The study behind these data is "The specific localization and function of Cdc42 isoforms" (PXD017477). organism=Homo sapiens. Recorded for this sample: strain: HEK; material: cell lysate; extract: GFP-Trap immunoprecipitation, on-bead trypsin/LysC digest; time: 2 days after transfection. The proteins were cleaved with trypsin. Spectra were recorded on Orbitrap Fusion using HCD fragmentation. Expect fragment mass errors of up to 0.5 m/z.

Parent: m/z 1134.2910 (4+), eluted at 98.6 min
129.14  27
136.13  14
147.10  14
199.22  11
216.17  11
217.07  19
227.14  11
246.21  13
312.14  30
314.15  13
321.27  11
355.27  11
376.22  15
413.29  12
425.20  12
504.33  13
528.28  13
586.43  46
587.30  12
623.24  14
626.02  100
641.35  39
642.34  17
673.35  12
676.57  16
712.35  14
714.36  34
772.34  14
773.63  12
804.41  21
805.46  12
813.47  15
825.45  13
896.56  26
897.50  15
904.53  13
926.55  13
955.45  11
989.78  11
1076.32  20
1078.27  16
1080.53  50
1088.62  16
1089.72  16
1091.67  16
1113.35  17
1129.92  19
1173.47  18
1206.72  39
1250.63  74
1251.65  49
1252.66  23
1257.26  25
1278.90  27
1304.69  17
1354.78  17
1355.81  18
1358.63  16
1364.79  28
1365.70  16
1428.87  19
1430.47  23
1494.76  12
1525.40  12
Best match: TDPVDIYKSWVNQMESQTGEASKLPYDVTPEQ[Deamidated]ALAHEEVK
Confidence: 0.65
Measured neutral mass: 4533.135 Da
Assignments:
129.14  27 [y1-H2O+]
136.13  14 [immonium Y]
147.10  14 [y1+]
199.22  11 [unknown]
216.17  11 [unknown]
217.07  19 [b2+]
227.14  11 [unknown]
246.21  13 [y2+]
312.14  30 [unknown]
314.15  13 [b3+]
321.27  11 [y5++ or b6++]
355.27  11 [unknown]
376.22  15 [unknown]
413.29  12 [b4+ or y7++]
425.20  12 [unknown]
504.33  13 [y4+]
528.28  13 [b5+]
586.43  46 [unknown]
587.30  12 [unknown]
623.24  14 [b6-H2O+ or y5-H2O+]
626.02  100 [unknown]
641.35  39 [y5+ or b6+]
642.34  17 [unknown]
673.35  12 [unknown]
676.57  16 [unknown]
712.35  14 [y6+]
714.36  34 [unknown]
772.34  14 [unknown]
773.63  12 [unknown]
804.41  21 [b7+]
805.46  12 [b7+ isotope]
813.47  15 [unknown]
825.45  13 [y7+]
896.56  26 [y8+]
897.50  15 [y8+ isotope]
904.53  13 [unknown]
926.55  13 [unknown]
955.45  11 [unknown]
989.78  11 [unknown]
1076.32  20 [unknown]
1078.27  16 [y19++]
1080.53  50 [unknown]
1088.62  16 [unknown]
1089.72  16 [unknown]
1091.67  16 [unknown]
1113.35  17 [unknown]
1129.92  19 [precursor-H2O++++]
1173.47  18 [unknown]
1206.72  39 [y22++]
1250.63  74 [unknown]
1251.65  49 [y11+]
1252.66  23 [y11+ isotope]
1257.26  25 [y23++]
1278.90  27 [unknown]
1304.69  17 [b11+]
1354.78  17 [b24++]
1355.81  18 [y25-H2O++]
1358.63  16 [unknown]
1364.79  28 [y25++]
1365.70  16 [unknown]
1428.87  19 [unknown]
1430.47  23 [b38+++]
1494.76  12 [y27++]
1525.40  12 [unknown]